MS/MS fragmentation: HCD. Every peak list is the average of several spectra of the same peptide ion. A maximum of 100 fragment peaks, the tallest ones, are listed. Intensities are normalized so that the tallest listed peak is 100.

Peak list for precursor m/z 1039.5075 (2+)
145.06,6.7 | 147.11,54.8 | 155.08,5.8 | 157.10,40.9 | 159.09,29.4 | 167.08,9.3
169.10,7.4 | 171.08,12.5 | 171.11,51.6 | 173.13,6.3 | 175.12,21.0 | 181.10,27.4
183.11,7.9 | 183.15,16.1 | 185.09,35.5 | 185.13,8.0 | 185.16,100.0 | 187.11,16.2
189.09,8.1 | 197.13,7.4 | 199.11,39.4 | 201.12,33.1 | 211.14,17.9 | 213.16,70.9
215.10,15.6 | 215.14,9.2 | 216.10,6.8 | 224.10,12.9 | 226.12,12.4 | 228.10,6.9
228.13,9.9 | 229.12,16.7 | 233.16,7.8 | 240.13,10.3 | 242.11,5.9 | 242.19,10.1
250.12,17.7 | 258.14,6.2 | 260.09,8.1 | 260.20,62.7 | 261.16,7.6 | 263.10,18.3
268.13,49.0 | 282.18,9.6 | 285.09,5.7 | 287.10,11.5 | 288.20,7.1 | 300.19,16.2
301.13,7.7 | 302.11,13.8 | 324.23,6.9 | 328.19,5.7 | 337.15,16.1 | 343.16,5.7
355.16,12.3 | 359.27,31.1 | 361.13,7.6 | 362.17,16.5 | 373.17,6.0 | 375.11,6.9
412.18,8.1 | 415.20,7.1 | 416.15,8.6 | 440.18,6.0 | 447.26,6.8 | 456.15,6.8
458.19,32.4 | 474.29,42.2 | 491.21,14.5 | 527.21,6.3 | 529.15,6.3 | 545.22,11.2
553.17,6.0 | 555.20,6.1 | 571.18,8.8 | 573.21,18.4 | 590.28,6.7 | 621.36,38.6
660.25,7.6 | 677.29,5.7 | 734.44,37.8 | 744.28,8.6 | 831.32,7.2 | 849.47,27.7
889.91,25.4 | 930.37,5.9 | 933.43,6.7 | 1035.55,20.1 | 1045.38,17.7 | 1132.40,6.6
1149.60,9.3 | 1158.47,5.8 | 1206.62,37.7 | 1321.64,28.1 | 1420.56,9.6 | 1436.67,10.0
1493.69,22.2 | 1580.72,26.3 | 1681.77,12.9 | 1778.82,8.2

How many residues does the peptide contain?
The peptide has 19 residues.

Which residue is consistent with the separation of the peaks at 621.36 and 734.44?
Delta = 113.08; match: leucine or isoleucine (L/I) (residue mass 113.08).

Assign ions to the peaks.
y1 +K = 147.11, y2 +L = 260.20, y3 +V = 359.27, y4 +D = 474.29, y5 +F = 621.36, y6 +L = 734.44, y7 +D = 849.47, y8 +W = 1035.55, y9 +N = 1149.60, y10 +G = 1206.62, y11 +N[+0.9840] = 1321.64, y12 +D = 1436.67, y13 +G = 1493.69, y14 +S = 1580.72, y15 +T = 1681.77, y16 +P = 1778.82, y16++ = 889.91, y17++ +S = 933.43, b2 +VL = 213.16, b3 +S = 300.19, y2-H2O = 242.19, b3-H2O = 282.18, a2 = 185.16, SG internal = 145.06, SP-CO internal = 157.10, SP-H2O internal = 167.08, TS-H2O internal = 171.08, PT-CO internal = 171.11, LS-CO internal = 173.13, PT-H2O internal = 181.10, LS-H2O internal = 183.11, SP internal = 185.09, DV-CO internal = 187.11, TS internal = 189.09, PT internal = 199.11, LS internal = 201.12, DV internal = 215.10, DL internal = 229.12, LF-CO internal = 233.16, SGD internal = 260.09, LF internal = 261.16, FD internal = 263.10, N[+0.9840]GN internal = 287.10, NW internal = 301.13, WD internal = 302.11, DVL internal = 328.19, PTSG internal = 343.16, TSGD internal = 361.13, FDV internal = 362.17, SPTS internal = 373.17, SGDN[+0.9840] internal = 375.11, WDL internal = 415.20, NWD internal = 416.15, PTSGD internal = 458.19, DLFD internal = 491.21, PTSGDN[+0.9840] internal = 573.21, Imm-W = 159.09

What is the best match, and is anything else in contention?
  VLSPTSGDN[+0.9840]GNWDLFDVLK (confidence 99%)

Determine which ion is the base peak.
The ion observed at m/z 185.16 is a2. It represents the first 2 residues (VL), charge 1+, minus CO.

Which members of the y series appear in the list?
y1, y2, y3, y4, y5, y6, y7, y8, y9, y10, y11, y12, y13, y14, y15, y16 and y17.

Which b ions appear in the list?
b2 and b3.